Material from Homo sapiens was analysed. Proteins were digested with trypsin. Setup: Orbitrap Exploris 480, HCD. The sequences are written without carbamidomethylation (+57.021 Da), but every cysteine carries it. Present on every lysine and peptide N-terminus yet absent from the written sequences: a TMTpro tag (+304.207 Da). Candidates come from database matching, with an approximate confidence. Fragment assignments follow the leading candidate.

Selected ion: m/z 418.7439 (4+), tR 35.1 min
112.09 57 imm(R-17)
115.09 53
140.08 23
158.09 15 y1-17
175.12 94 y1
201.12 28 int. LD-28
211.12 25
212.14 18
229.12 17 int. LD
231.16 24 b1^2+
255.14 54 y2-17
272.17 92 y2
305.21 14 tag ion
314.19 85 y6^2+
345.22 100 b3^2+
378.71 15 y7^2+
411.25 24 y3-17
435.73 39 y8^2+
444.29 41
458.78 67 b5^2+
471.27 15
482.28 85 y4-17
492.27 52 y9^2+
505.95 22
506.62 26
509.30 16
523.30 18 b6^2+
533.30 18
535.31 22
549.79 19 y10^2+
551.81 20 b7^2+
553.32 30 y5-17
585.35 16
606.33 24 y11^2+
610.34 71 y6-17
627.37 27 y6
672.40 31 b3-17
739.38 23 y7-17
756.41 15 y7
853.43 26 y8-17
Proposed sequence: RLDINEGAARPR
ID confidence: 0.99
Close rivals: none in contention
Formula: C64[13C]7H123N23[15N]2O21
Theoretical neutral mass: 1670.9501 Da
Mass error: -2.1 ppm
Bond coverage: 9 of 11
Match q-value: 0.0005
Neutral mass: 1670.946 Da
Residues whose order the peaks leave open: A8-R10